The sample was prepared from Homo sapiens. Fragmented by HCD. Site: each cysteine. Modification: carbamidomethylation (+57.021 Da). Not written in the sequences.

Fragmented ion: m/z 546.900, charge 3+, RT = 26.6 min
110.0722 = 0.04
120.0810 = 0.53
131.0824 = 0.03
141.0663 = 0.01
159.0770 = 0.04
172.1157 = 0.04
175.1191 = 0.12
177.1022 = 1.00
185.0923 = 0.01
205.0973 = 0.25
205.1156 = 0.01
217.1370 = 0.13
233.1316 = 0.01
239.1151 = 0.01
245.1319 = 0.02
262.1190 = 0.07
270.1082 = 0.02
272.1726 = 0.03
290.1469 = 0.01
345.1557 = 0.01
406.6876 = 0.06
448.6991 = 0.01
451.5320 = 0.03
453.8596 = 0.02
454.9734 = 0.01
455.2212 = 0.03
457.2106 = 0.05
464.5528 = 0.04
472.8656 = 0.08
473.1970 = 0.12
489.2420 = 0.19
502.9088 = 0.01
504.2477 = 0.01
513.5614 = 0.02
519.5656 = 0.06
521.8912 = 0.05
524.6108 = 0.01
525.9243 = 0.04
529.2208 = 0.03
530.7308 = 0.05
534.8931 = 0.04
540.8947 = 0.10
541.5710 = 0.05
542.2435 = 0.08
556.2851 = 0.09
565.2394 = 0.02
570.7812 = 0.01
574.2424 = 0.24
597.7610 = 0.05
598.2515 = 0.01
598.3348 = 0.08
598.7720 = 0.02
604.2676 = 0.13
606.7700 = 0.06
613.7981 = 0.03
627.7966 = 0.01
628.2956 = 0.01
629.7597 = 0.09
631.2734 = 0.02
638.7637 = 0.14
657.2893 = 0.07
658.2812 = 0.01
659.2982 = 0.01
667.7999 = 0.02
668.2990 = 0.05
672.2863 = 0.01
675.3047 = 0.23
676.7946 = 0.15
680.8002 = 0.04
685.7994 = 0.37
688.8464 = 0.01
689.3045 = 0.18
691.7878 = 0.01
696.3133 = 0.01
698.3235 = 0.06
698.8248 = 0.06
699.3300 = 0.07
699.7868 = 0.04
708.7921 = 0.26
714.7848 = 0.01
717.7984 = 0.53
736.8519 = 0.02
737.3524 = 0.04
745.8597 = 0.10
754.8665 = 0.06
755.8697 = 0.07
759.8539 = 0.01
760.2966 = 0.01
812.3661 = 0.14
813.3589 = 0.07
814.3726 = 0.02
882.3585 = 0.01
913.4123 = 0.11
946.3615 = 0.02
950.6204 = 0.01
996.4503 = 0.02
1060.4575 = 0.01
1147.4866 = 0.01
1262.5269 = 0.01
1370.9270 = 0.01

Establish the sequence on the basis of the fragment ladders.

A neutral mass of 1637.678 Da follows from the precursor at m/z 546.900 with charge 3+.

y-ion series, C-terminus onward, starting at 19.018 (water plus a proton):
y1 175.1191: +156.1013 = R
y2 290.1469: +115.0278 = D
y4 489.2420: +199.0951 = maybe A + Q; order not shown
y5 604.2676: +115.0256 = D
y6 675.3047: +71.0371 = A
y7 812.3661: +137.0614 = H
y8 913.4123: +101.0462 = T
y9 1060.4575: +147.0452 = M(+15.99)
y10 1147.4866: +87.0291 = S
What remains between the final y ion and the whole peptide (MH+)? 491.20 = a stretch of undetermined residues

b ions: N-terminus first, starting mass one proton (1.007):
b2 205.0973: +204.0900 = maybe F + G; order not shown
b3 262.1190: +57.0217 = G

b 262.1190 plus y 1147.4866 differs from the neutral mass plus two protons by 230.09 = maybe E + T; order not shown

Together the steps give (204.0900 Da)G(230.09 Da)SM[Oxidation]THAD(199.0951 Da)DR, with each open stretch written as its mass.

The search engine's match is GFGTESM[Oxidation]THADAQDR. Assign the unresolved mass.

204.0900 Da is GF, whose residues add up to 204.090.
230.09 Da is TE, whose residues add up to 230.090.
199.0951 Da is AQ, whose residues add up to 199.096.
Its calculated mass is 1637.674 Da, and the precursor gives 1637.678.

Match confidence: 0.99
Peak assignments: 110.0722 -> imm H | 120.0810 -> imm F | 131.0824 -> int. GT-CO | 141.0663 -> int. GT-H2O | 159.0770 -> int. GT | 175.1191 -> y1 | 177.1022 -> a2 | 205.0973 -> b2 | 239.1151 -> int. TH | 262.1190 -> b3 | 290.1469 -> y2 | 345.1557 -> b4-H2O | 406.6876 -> y7 2+ | 448.6991 -> y8-NH3 2+ | 457.2106 -> y8 2+ | 489.2420 -> y4 | 530.7308 -> y9 2+ | 540.8947 -> prec-H2O 3+ | 542.2435 -> y10-CH4SO 2+ | 565.2394 -> y10-H2O 2+ | 574.2424 -> y10 2+ | 604.2676 -> y5 | 606.7700 -> y11-CH4SO 2+ | 629.7597 -> y11-H2O 2+ | 638.7637 -> y11 2+ | 657.2893 -> y6-H2O | 658.2812 -> y6-NH3 | 675.3047 -> y6 | 685.7994 -> y13-CH4SO 2+ | 708.7921 -> y13-H2O 2+ | 717.7984 -> y13 2+ | 812.3661 -> y7 | 913.4123 -> y8 | 946.3615 -> b9-H2O | 996.4503 -> y9-CH4SO | 1060.4575 -> y9 | 1147.4866 -> y10